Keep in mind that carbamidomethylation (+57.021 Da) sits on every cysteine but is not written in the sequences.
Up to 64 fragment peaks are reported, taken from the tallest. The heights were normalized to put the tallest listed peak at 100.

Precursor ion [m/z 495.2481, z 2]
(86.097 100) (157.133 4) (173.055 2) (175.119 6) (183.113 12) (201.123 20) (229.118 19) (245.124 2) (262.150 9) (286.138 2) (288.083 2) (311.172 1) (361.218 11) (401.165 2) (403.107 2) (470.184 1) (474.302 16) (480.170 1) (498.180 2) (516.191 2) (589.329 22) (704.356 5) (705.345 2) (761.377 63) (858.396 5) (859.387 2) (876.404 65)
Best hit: LDGDDLVSR (very high, 99%)
Calculated monoisotopic mass: 988.4825 Da
Share of listed intensity explained: 94%
Bonds covered: 8 of 8
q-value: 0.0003
Order taken from the database: none
Ion assignments: L/I immonium (86.097) | int. DG (173.055) | y1+ (175.119) | a2+ (201.123) | b2+ (229.118) | y2-NH3+ (245.124) | y2+ (262.150) | b3+ (286.138) | int. DGD (288.083) | y3+ (361.218) | b4+ (401.165) | int. DGDD (403.107) | y4+ (474.302) | b5-H2O+ (498.180) | b5+ (516.191) | y5+ (589.329) | y6+ (704.356) | y7+ (761.377) | y8-H2O+ (858.396) | y8+ (876.404)

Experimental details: Organism: Pseudomonas aeruginosa BWHPSA046. Recorded for this sample: strain: PAO1; material: total cell lysate; extract: streptavidin enrichment of desthiobiotin-clicked proteins. Proteins were subjected to digestion with trypsin. Data were collected on Q Exactive Plus. Processing: isotope clusters collapsed and converted to charge 1; other peaks left as measured.